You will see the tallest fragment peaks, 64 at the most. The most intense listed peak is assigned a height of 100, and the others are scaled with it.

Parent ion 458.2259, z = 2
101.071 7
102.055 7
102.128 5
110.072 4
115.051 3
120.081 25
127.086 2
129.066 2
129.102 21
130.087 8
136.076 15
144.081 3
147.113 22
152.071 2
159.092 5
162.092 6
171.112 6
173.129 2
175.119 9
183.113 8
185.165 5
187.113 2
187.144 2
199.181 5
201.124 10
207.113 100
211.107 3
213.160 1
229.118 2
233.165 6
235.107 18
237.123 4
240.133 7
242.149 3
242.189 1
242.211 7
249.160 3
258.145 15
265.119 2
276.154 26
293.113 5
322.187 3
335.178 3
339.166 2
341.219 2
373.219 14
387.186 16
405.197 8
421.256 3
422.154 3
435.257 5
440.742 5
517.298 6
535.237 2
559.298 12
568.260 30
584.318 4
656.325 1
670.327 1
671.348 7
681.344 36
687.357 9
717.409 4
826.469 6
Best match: SFIYEEK (0.99)
Mods: none | Molecular formula: C43H62N8O14 | Calculated monoisotopic mass: 914.4385 Da | Precursor error: -1.4 ppm | Cleavages seen: 5 of 6 | Neutral mass: 914.437 Da | Residues whose order the peaks leave open: S1-F2
Explained peaks:
ion	m/z
a2	207.11
y5	681.34
y4	568.26
y2	276.15
immonium F	120.08
y1	147.11
y1-H2O	129.10
b2	235.11
y3-H2O	387.19
y2-H2O	258.15
immonium Y	136.08
y1-NH3	130.09
y3	405.20
immonium E	102.06
internal YE	293.11
internal YEE	422.15
internal YE-CO	265.12
internal IYEE	535.24

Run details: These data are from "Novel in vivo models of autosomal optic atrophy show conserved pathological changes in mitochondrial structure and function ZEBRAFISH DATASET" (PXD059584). The sample material stems from Danio rerio. 25 larval heads lysed in LYSE buffer with beads and sonication; iST kit (PreOmics) digestion; C18 nano-LC (Ultimate 3000 RSLCnano) on Q Exactive, HCD; MaxQuant label-free quantification. Experimental condition: material: larval heads. For digestion, trypsin was used. MS/MS acquired on Q Exactive. Note that fragments of known charge are reported as if singly charged.